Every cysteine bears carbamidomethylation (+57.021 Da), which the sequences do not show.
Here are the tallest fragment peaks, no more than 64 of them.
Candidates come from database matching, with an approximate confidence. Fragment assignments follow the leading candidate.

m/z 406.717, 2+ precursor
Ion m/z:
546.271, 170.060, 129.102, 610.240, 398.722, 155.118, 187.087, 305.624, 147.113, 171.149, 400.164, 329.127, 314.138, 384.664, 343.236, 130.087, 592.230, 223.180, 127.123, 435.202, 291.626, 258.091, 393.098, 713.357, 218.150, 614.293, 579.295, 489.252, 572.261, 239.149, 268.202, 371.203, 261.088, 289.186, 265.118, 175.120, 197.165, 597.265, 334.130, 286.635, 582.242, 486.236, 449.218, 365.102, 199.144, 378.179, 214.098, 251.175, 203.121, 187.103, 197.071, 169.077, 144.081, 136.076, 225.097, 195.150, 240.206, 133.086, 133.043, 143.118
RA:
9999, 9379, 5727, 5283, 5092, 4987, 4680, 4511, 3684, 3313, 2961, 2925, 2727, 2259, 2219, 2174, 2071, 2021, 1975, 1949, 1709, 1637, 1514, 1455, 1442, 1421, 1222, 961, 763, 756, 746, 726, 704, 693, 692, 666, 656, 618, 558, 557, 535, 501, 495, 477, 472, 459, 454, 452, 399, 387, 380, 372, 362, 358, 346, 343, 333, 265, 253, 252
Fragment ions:
- y1, 147.11
- y3, 371.20
- y4, 486.24
- y5, 614.29
- y6, 713.36
- b2, 199.14
- b5, 579.30
- y1-H2O, 129.10
- y1-NH3, 130.09
- y5-NH3, 597.27
- a2, 171.15
Peptide: VVQDHSK - 90%
Calculated mass: 811.4188 Da
Matched intensity: 20%
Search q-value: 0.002
Source protein: Snake venom metalloproteinase-disintegrin-like mocarhagin (Q10749)
Protein positions: 324-330
Neutral mass: 811.419 Da
Peptide ends: one end was not made by the enzyme
Residues whose order the peaks leave open: none

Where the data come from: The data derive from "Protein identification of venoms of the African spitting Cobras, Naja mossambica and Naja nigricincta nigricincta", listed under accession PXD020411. The study covers Naja mossambica and Naja nigricincta nigricincta. Recorded for this sample: material: venom; extract: unstained SDS-PAGE, in-gel trypsin digestion; method: DDA re-run with precursor exclusion list. Protein digestion was performed with trypsin.